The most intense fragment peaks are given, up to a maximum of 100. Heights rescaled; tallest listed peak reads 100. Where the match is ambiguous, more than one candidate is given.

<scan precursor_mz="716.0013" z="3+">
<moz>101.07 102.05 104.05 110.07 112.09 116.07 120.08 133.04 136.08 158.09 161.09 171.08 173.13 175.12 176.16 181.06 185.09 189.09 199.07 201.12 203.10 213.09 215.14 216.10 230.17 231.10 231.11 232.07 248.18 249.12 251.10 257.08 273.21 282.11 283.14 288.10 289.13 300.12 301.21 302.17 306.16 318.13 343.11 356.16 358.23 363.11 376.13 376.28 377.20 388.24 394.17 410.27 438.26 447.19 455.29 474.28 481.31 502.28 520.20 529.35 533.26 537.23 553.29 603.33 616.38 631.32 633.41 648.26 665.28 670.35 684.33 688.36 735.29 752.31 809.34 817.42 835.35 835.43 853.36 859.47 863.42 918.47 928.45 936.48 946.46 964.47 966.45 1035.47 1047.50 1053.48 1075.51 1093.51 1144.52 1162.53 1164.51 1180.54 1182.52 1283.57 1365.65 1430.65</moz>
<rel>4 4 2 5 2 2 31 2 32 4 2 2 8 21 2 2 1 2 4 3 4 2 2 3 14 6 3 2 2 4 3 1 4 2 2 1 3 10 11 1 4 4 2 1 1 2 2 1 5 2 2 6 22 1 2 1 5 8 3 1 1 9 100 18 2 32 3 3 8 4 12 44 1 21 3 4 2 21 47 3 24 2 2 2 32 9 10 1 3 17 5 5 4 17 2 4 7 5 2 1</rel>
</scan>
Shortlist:
- [TMT6plex]-AHDYFTESITSQC[Carbamidomethyl]AMR | 0.99
Modifications: a TMT 6/10/11-plex tag on the N-terminus and carbamidomethylation on C13; Molecular formula: C88[13C]4H141N24[15N]O30S2; Error: -0.1 ppm; Intensity explained: 75%; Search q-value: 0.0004; Residues the ladder does not order: Y4-F5
Assignments: Q immonium 101.07, E immonium 102.05, M immonium 104.05, H immonium 110.07, R-NH3 immonium 112.09, F immonium 120.08, C(cam) immonium 133.04, Y immonium 136.08, y1-NH3 158.09, internal TS-CO 161.09, internal TS-H2O 171.08, internal SI-CO 173.13, y1 175.12, internal TS 189.09, internal SI 201.12, internal TE-CO 203.10, internal TE-H2O 213.09, internal IT 215.14, internal SQ 216.10, cleaved tag 230.17, internal TE 231.10, internal FT-H2O 231.11, internal C[Carbamidomethyl]A 232.07, internal FT 249.12, a1 273.21, y2-NH3 289.13, internal TES-H2O 300.12, b1 301.21, internal SIT 302.17, y2 306.16, internal TES 318.13, internal C[Carbamidomethyl]AM 363.11, internal SQC[Carbamidomethyl] 376.13, y3 377.20, a2 410.27, b2 438.26, y4-NH3 520.20, y4 537.23, b3 553.29, y5-NH3 648.26, y5 665.28, y6-NH3 735.29, y6 752.31, y7-H2O 835.35, a5 835.43, y7 853.36, b5 863.42, b6-H2O 946.46, b6 964.47, y8 966.45, y9-H2O 1035.47, y9 1053.48, b7-H2O 1075.51, b7 1093.51, b8-H2O 1162.53, y10-H2O 1164.51, b8 1180.54, y10 1182.52, y11 1283.57

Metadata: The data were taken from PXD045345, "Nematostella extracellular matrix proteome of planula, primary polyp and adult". Taxon: Nematostella vectensis. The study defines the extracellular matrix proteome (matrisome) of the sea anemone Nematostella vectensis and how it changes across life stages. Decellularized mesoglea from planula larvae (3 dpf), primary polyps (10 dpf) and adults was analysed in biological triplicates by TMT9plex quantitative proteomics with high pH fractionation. Sample details: material: decellularized mesoglea (extracellular matrix). Protein cleavage by trypsin. The mass spectrometer used for acquisition was Q Exactive.